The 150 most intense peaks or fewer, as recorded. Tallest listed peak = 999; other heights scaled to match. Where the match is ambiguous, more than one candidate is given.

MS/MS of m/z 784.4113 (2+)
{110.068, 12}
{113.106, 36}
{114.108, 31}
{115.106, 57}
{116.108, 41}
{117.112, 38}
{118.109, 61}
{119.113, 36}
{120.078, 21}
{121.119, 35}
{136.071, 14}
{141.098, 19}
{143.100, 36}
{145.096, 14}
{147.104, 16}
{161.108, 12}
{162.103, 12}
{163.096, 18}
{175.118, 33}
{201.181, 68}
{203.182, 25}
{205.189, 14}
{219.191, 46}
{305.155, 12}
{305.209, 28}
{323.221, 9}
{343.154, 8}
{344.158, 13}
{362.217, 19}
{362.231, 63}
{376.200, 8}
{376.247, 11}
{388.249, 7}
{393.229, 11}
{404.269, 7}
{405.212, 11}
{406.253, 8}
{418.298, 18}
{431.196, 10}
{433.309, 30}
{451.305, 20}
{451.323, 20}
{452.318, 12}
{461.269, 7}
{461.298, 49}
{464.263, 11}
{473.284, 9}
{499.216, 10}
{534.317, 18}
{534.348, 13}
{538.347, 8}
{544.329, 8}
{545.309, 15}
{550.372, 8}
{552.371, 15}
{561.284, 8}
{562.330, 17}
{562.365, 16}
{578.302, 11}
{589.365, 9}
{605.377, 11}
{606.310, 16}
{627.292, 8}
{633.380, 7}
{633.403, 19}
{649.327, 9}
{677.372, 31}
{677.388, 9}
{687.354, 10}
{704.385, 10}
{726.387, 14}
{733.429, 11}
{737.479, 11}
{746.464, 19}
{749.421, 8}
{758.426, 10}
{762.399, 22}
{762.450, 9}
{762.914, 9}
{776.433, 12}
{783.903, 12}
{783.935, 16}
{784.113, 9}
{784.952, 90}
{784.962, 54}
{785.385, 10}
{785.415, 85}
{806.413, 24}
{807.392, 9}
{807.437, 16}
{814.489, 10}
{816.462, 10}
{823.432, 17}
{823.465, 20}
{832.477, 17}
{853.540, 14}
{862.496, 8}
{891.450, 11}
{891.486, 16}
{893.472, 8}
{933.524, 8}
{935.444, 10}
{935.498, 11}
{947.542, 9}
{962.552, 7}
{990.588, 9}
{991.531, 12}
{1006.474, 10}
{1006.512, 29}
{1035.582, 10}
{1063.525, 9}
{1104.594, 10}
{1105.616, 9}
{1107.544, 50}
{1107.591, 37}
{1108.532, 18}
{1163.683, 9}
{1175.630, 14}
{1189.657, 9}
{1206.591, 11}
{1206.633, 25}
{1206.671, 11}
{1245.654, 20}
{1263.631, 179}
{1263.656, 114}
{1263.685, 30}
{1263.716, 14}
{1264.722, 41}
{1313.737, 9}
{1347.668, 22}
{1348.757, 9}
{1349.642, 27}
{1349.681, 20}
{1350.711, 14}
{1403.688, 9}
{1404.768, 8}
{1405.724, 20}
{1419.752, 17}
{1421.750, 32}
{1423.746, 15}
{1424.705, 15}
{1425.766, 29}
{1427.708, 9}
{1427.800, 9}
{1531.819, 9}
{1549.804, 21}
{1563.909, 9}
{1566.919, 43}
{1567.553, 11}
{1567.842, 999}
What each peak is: 175.118 y1 +R | 393.229 y3 +AF | 464.263 y4 +A | 578.302 y5 +N | 677.372 y6 +V | 806.413 y7 +E | 935.444 y8 +E | 1006.512 y9 +A | 1107.544 y10 +T | 1206.591 y11 +V | 362.231 b1 +(itraq8)-G | 461.298 b2 +V | 633.380 b4 +TA | 891.486 b6 +EE | 1104.594 b8 +VN | 1175.630 b9 +A | 305.155 y2-NH3 | 376.200 y3-NH3 | 561.284 y5-NH3 | 544.329 b3-H2O | 433.309 a2 | 534.348 a3 | 1567.842 p | 113.106 reporter ion | 114.108 reporter ion | 115.106 reporter ion | 116.108 reporter ion | 117.112 reporter ion | 118.109 reporter ion | 119.113 reporter ion | 121.119 reporter ion
Possible sequences: {"(itraq8)-GVTAEEVNAAFR": "90%"}
Mass error: -14.6 ppm | Intensity explained: 44% | Bond coverage: 10 of 11 | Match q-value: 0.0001 | Observed mass: 1566.808 Da | Order not shown by the fragments: A10-F11

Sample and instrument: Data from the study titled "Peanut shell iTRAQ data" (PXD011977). This sample is of Arachis hypogaea origin. Experimental condition: run type: fraction series; material: shell; extract: high-pH reversed-phase peptide fraction; itraq channels: mixed treatment conditions. The protein sample was treated with trypsin for digestion. Spectra from TripleTOF 5600.